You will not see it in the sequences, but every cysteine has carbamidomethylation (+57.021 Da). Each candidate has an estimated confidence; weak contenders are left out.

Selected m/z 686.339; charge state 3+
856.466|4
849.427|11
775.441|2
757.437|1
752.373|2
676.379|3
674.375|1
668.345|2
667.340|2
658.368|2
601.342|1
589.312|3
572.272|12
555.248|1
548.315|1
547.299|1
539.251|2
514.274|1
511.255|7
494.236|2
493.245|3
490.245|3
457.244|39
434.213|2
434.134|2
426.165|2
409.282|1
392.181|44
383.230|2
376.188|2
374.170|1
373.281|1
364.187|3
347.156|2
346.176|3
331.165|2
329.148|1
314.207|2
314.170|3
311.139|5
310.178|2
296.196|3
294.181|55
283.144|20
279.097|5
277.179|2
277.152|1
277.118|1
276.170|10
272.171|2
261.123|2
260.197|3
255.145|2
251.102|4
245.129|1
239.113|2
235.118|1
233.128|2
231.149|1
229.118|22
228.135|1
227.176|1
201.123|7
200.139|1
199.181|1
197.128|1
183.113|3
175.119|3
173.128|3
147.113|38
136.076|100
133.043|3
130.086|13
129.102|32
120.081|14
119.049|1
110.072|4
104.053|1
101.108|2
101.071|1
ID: HTPVLAGVCGTDPYVSMPR
Confidence: confident
Theoretical neutral mass: 2055.9870 Da
Explained intensity: 27%
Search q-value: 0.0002
Precursor neutral mass: 2055.995 Da
Annotated peaks: 104.053: Imm-M, 110.072: Imm-H, 133.043: Imm-C(cam), 136.076: Imm-Y, 175.119: y1, 228.135: internal AGV, 239.113: b2, 255.145: y2-NH3, 272.171: y2, 310.178: b6(2+), 434.134: internal CGTD, 490.245: y4, 548.315: b5, 589.312: y5, 601.342: b6-H2O, 658.368: b7-H2O, 676.379: b7, 752.373: y6, 757.437: b8-H2O, 775.441: b8, 849.427: y7

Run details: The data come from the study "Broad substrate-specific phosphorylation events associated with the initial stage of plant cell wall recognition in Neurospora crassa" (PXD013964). Organism(s): Neurospora crassa. The sample: strain: FGSC 2489; genotype: wild type; medium: Vogel's salts, pre-grown on 2% sucrose; treatment: glucomannodextrins; dose: 2 mM; time: 2 minute. Protease: trypsin. Spectra were acquired on Q Exactive.